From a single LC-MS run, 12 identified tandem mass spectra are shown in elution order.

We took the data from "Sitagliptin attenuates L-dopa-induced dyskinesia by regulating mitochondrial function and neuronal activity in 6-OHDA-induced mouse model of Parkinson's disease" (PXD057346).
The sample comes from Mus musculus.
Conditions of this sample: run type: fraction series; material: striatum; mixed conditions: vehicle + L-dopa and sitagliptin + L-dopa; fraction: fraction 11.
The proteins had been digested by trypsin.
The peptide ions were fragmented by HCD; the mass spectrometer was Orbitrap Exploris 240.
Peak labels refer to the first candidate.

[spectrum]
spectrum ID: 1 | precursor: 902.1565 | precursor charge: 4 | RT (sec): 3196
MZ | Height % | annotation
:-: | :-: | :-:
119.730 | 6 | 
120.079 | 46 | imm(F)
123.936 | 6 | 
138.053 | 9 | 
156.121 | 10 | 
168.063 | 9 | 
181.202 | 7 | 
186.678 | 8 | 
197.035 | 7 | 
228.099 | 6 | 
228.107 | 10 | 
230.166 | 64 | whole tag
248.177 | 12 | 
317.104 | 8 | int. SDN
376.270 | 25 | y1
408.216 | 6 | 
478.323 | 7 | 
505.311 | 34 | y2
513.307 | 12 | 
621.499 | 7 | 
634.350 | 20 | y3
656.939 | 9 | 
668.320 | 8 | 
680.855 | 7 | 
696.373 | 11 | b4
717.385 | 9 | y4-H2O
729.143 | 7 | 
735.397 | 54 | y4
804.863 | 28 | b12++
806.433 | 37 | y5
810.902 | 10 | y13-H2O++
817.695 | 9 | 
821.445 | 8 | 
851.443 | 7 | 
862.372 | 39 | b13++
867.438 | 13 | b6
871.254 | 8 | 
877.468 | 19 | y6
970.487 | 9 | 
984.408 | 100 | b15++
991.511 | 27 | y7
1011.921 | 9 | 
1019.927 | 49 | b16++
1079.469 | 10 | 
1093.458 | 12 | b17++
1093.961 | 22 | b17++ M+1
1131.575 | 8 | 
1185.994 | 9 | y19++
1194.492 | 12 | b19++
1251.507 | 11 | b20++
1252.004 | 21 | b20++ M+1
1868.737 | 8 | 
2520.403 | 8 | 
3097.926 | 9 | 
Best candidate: (+229.16)-HSLEGNPRDEEDDEDAFSDNINAATEEK(+229.16) 0.99

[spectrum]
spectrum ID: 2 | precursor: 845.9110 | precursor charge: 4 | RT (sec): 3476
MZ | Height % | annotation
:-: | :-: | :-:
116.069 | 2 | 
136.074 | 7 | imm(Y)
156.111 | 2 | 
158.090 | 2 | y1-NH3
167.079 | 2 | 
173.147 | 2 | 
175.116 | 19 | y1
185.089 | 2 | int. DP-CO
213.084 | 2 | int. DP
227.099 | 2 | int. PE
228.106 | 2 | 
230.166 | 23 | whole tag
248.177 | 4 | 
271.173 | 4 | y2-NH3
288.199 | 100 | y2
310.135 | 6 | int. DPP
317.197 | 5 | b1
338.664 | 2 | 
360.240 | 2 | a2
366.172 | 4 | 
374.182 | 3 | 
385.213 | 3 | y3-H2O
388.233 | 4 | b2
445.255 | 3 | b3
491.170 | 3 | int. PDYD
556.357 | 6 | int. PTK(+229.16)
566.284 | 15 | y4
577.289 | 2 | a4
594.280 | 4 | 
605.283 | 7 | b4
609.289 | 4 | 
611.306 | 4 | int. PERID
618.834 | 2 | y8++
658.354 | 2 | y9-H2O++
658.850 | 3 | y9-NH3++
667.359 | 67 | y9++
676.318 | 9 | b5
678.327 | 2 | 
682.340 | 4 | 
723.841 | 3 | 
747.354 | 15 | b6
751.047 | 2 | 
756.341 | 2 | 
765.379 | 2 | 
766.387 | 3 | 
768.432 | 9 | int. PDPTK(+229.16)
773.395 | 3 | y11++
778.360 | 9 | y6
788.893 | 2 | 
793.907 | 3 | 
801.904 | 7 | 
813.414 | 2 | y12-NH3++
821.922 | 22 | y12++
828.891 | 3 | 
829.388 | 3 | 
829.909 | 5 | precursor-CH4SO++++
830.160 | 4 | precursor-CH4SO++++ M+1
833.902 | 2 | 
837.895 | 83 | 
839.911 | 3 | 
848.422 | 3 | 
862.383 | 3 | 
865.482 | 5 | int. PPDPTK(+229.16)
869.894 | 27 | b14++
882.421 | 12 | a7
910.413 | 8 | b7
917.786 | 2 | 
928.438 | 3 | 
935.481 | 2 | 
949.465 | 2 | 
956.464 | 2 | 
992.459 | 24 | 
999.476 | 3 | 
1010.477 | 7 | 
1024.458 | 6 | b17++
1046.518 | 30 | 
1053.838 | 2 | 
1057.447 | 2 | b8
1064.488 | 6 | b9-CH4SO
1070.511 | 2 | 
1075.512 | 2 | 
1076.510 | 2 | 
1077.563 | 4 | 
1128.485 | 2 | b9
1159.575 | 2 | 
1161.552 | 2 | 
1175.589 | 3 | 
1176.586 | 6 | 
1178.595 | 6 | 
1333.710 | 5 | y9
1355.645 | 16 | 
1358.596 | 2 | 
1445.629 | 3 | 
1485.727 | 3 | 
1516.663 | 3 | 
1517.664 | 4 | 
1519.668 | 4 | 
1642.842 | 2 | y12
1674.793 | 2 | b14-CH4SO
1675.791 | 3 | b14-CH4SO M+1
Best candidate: (+229.16)-SAGC(+57.02)AAYM(+15.99)APERIDPPDPTK(+229.16)PDYDIR 0.99

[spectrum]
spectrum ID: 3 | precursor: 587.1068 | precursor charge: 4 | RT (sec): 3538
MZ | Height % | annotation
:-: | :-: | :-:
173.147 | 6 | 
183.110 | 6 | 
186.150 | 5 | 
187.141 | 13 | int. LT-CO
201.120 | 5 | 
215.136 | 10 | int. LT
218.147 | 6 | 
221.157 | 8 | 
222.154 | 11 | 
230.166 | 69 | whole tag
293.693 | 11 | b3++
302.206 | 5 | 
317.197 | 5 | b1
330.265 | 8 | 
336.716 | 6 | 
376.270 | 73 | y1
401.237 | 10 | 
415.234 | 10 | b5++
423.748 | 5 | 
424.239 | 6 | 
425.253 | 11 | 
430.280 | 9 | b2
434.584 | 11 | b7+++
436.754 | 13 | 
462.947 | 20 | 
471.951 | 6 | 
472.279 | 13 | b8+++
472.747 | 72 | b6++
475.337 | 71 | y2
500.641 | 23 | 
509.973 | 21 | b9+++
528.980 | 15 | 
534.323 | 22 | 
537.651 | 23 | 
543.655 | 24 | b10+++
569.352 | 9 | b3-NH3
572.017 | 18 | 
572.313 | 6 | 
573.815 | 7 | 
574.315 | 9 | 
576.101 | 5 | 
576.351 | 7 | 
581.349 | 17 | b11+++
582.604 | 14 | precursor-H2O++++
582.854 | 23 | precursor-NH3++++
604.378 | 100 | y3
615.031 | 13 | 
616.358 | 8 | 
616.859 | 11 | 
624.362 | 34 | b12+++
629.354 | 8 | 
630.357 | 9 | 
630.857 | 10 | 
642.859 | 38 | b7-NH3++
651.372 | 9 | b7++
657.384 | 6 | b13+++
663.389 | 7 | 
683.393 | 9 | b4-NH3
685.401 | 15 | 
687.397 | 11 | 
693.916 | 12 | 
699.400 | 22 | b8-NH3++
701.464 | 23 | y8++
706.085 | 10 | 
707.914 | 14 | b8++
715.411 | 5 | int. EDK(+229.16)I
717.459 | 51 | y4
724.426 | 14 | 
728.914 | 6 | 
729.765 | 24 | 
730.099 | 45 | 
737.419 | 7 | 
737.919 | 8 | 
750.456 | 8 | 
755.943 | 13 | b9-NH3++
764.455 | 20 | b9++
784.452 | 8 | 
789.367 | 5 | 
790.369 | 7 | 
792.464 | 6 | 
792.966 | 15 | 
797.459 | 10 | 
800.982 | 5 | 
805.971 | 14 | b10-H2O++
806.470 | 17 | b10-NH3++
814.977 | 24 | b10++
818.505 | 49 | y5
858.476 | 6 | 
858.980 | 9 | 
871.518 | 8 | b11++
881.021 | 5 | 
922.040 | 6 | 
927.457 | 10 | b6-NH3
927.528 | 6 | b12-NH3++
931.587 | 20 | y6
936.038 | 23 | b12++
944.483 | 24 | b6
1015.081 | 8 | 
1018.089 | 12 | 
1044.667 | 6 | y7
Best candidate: (+229.16)-SIRNEDK(+229.16)ILTIEVK(+229.16) 0.99

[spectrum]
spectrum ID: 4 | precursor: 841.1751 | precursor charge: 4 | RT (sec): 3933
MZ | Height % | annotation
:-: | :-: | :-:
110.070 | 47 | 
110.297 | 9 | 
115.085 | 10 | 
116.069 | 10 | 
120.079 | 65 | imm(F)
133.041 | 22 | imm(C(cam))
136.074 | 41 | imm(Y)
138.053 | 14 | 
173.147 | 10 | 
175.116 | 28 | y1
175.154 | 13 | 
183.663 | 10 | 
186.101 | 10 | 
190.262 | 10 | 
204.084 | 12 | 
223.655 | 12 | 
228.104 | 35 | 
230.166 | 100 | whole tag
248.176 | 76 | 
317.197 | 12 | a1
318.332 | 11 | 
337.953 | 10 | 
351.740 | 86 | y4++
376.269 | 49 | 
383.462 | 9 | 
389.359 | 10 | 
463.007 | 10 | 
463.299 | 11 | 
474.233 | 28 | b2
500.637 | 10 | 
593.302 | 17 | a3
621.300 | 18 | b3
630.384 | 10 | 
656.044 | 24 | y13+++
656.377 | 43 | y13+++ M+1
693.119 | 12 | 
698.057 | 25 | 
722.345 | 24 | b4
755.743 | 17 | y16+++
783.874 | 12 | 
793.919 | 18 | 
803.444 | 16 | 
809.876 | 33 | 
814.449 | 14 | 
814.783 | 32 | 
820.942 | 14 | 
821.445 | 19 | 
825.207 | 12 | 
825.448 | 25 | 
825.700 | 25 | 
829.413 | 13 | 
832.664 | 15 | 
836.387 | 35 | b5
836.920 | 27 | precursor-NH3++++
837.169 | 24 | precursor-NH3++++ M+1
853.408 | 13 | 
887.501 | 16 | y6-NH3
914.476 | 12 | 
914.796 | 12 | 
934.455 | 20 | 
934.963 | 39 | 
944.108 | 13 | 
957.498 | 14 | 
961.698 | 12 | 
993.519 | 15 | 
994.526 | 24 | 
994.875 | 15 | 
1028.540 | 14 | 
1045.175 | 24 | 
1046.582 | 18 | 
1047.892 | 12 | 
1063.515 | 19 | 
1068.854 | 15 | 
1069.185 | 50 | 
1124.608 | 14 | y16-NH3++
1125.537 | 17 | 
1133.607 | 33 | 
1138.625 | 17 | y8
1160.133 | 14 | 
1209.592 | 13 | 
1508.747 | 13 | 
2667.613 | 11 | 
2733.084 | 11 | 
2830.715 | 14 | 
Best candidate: (+229.16)-DEFTNTC(+57.02)PSDK(+229.16)EVEIAYSDVAK(+229.16)R 0.90

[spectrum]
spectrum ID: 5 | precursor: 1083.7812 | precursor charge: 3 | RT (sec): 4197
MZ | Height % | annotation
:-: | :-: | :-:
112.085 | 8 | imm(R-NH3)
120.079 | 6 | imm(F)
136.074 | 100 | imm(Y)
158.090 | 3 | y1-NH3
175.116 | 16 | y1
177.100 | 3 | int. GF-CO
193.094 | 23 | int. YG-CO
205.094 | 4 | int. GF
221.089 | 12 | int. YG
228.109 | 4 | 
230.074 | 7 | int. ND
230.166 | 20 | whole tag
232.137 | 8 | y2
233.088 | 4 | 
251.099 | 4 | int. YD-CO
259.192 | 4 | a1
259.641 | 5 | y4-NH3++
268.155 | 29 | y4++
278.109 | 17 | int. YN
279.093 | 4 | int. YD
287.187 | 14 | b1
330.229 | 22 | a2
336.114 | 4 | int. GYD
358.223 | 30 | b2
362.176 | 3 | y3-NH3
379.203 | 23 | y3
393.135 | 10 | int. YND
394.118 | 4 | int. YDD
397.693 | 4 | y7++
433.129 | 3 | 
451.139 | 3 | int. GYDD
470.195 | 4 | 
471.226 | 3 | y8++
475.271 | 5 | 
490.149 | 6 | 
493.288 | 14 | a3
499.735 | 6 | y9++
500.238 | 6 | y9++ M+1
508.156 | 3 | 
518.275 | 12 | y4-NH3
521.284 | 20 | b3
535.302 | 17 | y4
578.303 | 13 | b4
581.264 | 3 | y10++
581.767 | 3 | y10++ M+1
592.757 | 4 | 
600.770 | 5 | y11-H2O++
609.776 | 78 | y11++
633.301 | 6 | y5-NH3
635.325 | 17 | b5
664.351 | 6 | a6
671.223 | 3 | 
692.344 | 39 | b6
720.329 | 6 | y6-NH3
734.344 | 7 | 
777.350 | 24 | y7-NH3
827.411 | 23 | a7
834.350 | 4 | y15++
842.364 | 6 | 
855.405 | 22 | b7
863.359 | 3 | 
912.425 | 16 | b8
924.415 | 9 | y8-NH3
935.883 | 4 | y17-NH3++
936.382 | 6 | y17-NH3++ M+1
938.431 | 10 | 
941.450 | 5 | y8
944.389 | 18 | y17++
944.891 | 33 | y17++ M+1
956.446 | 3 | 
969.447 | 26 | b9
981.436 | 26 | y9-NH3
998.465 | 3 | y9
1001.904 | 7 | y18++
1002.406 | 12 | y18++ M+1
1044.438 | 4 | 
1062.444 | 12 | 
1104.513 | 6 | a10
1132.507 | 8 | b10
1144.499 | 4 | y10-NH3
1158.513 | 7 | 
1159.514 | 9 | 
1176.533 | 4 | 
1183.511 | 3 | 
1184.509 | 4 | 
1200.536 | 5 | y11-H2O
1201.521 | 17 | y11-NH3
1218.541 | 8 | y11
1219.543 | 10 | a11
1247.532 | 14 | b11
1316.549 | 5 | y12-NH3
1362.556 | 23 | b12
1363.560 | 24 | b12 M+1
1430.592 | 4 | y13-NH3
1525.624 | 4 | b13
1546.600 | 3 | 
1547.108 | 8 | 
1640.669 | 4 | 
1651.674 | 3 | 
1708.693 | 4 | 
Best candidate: (+229.16)-GAYGGGYGGYDDYGGYNDGYGFGSDRFGR 0.99

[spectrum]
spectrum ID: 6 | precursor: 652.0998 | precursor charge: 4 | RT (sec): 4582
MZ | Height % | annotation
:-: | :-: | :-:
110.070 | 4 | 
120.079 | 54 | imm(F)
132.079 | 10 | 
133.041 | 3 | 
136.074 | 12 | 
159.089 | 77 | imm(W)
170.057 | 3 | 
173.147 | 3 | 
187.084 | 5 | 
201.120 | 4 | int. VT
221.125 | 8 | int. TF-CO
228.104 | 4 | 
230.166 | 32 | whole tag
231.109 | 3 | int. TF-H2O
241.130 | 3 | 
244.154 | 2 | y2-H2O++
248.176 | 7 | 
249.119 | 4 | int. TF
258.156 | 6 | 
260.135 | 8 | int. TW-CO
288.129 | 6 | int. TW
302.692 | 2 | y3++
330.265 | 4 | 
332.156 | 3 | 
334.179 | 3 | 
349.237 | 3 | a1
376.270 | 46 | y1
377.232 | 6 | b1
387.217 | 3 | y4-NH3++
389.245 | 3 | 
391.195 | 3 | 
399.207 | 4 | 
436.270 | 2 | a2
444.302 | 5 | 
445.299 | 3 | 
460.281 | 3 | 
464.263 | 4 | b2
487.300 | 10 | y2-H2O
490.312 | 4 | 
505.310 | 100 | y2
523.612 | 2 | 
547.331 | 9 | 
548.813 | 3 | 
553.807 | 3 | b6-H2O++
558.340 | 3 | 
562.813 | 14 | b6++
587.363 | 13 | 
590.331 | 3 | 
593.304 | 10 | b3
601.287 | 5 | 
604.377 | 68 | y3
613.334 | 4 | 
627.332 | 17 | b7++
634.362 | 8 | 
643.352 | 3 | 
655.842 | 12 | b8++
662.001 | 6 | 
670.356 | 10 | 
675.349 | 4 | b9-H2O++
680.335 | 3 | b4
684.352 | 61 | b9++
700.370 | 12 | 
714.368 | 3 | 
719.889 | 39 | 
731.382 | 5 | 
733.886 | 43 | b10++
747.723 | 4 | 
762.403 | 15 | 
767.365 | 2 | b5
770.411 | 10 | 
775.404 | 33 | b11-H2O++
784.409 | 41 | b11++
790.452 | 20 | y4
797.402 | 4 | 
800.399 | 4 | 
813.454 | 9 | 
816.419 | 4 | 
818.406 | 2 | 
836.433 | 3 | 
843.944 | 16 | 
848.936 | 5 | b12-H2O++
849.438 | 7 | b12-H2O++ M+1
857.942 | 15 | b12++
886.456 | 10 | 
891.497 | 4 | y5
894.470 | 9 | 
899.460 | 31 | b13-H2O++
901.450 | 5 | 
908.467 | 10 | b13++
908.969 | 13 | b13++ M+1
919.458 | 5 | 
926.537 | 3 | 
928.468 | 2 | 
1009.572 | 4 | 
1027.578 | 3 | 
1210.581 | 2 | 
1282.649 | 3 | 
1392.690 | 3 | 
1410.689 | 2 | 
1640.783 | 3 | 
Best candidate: (+229.16)-FSESSK(+229.16)EGGVTFTWVEK(+229.16) 0.99

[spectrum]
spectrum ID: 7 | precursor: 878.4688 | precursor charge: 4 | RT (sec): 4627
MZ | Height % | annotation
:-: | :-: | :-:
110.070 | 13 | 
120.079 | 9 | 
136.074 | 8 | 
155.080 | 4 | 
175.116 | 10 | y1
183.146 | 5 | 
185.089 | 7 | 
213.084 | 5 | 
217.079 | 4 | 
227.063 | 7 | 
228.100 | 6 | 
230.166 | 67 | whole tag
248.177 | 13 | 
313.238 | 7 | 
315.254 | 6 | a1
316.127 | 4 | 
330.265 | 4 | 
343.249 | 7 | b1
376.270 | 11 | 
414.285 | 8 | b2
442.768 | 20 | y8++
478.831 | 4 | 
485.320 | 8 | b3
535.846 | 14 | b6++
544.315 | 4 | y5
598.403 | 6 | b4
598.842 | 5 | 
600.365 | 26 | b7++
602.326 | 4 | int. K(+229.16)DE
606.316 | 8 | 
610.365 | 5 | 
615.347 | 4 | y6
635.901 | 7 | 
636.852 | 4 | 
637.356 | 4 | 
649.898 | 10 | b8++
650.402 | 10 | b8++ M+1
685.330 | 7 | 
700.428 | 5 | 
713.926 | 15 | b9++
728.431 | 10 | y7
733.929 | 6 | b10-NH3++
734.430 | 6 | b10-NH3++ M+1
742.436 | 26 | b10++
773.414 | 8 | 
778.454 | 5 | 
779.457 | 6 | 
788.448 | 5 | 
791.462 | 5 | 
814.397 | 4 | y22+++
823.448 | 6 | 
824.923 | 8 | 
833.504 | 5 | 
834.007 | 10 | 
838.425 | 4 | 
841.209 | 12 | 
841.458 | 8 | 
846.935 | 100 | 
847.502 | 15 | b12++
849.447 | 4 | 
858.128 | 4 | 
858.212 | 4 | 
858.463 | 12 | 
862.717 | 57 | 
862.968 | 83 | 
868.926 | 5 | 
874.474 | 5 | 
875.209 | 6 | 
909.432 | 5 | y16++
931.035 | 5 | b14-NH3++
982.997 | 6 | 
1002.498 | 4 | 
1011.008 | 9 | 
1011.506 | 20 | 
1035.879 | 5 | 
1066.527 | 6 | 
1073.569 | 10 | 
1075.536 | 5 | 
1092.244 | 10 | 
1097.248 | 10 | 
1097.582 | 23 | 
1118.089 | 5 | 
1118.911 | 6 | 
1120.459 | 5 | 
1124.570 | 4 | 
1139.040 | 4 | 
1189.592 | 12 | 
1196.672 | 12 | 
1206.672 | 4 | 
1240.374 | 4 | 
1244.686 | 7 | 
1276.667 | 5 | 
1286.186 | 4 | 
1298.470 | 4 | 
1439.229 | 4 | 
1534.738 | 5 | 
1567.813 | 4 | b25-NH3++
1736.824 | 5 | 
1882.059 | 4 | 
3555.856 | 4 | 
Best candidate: (+229.16)-LAALK(+229.16)DEVQGPIPSTQEM(+15.99)EDRLAALQGR 0.99

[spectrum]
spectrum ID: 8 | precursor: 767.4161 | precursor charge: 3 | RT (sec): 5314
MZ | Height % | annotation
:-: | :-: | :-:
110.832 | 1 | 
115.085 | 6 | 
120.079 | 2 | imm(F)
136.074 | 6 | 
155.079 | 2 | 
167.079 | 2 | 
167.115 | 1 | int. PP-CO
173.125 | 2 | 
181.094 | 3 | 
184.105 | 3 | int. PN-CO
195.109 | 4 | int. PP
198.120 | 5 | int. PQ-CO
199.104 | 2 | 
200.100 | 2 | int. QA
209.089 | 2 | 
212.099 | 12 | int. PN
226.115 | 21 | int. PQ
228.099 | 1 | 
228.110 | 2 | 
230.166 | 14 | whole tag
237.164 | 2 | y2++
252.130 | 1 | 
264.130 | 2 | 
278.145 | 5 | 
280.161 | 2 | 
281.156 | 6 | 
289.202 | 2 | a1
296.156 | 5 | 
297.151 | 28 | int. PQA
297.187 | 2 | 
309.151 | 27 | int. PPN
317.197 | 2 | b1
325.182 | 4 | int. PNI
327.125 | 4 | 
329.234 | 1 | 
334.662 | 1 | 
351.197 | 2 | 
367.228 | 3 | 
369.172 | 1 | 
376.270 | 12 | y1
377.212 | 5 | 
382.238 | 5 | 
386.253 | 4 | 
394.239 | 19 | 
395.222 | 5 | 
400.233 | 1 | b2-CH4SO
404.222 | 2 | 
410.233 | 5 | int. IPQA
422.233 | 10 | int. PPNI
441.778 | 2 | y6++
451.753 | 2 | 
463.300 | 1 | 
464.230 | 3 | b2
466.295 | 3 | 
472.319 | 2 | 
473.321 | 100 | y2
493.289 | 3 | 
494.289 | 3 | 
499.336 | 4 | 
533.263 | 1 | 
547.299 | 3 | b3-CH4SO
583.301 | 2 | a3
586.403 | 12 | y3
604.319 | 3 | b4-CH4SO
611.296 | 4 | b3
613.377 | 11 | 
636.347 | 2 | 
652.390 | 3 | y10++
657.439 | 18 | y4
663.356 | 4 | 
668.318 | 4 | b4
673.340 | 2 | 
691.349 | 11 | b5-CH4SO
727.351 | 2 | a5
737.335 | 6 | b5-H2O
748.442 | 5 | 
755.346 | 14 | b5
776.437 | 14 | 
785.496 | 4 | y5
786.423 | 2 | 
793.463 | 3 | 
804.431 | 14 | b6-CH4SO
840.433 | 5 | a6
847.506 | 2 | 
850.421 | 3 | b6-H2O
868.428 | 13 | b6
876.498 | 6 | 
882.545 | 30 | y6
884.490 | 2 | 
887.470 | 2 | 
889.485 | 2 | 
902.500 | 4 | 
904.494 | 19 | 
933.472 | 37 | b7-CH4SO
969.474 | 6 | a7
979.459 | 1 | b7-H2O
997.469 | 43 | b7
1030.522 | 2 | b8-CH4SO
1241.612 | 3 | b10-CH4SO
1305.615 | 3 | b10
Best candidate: (+229.16)-SM(+15.99)FGSLEPPNIPQALPK(+229.16) 0.99

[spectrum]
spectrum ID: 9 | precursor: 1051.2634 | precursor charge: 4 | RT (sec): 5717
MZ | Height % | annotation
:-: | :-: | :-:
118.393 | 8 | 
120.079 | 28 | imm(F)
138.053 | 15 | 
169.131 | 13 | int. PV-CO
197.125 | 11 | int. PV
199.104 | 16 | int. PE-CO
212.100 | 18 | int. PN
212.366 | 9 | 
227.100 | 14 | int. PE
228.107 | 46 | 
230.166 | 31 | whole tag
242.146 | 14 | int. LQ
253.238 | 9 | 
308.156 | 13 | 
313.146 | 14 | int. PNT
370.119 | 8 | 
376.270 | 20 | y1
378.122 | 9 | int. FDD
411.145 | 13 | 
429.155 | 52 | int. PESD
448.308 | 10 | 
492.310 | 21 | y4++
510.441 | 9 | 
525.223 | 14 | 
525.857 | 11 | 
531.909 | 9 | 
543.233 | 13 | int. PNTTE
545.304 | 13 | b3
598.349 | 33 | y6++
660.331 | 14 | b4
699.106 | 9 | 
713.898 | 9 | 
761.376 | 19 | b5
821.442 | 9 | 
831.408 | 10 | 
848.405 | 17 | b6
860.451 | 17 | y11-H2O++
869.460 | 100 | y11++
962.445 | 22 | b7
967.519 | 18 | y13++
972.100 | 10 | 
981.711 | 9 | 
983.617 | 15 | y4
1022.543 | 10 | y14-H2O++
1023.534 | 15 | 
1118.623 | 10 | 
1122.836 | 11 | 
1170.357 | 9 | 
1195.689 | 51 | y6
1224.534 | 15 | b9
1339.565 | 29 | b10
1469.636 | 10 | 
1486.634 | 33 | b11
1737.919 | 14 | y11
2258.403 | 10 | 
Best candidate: (+229.16)-SIDDTSNFDDFPESDILQPVPNTTEPDYK(+229.16)SK(+229.16) 0.90

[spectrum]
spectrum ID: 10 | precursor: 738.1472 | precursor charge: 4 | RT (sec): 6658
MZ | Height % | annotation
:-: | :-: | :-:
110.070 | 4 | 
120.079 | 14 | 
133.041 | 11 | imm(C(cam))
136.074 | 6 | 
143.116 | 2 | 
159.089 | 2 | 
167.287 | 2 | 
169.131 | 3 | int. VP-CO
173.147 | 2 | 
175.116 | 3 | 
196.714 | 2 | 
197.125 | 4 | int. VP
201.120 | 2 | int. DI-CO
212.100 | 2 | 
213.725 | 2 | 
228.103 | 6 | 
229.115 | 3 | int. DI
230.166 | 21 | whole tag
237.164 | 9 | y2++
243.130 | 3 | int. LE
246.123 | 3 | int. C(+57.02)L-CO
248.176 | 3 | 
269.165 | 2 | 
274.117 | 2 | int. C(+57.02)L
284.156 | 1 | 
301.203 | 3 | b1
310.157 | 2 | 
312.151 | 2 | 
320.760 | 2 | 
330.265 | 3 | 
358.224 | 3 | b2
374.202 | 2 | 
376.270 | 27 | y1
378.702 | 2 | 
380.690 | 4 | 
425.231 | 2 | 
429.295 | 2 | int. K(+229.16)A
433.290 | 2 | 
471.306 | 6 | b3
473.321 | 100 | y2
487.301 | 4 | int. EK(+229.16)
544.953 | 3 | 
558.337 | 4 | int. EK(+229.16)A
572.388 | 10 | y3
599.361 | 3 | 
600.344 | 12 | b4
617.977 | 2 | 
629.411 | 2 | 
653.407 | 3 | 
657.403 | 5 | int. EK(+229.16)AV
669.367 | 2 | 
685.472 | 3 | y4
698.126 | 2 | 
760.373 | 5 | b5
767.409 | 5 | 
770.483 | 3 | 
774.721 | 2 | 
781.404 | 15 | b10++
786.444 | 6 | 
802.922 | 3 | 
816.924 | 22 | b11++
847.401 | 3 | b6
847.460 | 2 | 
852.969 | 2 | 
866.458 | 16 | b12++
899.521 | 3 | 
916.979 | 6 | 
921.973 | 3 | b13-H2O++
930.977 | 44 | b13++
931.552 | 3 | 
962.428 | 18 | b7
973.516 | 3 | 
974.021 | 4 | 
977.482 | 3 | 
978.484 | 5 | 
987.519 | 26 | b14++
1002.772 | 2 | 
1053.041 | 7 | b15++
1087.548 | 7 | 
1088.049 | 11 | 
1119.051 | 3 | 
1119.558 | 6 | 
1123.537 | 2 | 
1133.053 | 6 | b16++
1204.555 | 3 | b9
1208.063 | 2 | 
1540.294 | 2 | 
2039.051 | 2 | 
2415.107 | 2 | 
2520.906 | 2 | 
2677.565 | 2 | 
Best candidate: (+229.16)-AGLEC(+57.02)SDIEK(+229.16)AVELMC(+57.02)LVPK(+229.16) 0.99

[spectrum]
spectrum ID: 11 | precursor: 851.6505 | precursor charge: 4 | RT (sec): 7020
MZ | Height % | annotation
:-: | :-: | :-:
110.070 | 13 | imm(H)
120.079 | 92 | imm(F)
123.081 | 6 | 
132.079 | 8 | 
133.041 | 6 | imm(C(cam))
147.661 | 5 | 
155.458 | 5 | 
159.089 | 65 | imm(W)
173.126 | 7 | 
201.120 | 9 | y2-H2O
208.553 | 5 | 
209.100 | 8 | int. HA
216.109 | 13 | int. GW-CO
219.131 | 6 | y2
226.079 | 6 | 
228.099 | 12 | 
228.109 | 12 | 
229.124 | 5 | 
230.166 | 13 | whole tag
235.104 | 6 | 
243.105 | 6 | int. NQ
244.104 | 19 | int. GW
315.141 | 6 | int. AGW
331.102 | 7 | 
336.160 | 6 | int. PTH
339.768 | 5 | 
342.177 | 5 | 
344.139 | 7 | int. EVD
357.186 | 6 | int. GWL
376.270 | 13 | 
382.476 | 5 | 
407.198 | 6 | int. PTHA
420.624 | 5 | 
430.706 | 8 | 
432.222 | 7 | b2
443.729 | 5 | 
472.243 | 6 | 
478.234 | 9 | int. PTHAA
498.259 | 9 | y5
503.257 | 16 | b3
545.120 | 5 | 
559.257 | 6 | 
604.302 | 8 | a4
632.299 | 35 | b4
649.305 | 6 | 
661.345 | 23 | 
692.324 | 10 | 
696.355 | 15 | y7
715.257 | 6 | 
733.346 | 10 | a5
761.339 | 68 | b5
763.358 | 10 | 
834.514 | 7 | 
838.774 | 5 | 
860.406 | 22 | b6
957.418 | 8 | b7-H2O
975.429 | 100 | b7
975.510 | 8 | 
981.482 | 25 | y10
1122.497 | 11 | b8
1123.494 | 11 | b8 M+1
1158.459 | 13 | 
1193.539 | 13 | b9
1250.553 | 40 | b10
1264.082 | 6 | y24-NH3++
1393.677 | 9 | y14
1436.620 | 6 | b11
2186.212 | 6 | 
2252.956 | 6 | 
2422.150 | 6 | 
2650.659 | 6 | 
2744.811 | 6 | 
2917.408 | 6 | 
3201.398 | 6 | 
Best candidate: (+229.16)-SDAEEVDFAGWLC(+57.02)STIGLNQPSTPTHAASI 0.90

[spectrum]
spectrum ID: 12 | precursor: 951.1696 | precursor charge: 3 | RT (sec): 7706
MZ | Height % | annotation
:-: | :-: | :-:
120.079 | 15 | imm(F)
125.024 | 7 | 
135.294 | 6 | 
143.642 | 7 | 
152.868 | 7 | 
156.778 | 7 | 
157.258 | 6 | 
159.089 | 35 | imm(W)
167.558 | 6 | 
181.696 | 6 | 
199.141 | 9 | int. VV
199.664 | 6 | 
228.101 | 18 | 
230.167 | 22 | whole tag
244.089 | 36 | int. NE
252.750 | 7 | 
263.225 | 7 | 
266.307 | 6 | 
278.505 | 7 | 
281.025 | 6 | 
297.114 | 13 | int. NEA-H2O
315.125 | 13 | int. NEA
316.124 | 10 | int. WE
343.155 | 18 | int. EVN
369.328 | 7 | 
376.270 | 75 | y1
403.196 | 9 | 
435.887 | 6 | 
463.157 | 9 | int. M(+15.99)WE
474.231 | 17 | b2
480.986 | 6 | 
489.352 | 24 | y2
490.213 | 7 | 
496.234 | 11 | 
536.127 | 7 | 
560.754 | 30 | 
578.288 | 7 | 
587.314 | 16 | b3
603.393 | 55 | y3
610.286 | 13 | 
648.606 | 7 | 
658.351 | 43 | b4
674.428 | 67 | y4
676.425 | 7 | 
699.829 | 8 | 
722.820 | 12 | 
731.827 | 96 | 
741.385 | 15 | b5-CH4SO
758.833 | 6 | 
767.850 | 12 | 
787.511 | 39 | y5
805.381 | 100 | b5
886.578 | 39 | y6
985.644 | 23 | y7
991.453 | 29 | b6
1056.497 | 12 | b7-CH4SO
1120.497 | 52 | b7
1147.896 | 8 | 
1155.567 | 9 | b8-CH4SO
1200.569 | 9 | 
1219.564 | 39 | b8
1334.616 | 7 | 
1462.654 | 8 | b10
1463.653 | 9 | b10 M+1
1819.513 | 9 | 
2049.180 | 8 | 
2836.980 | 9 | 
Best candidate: (+229.16)-EDIAM(+15.99)WEVNEAFSVVVLANIK(+229.16) 0.99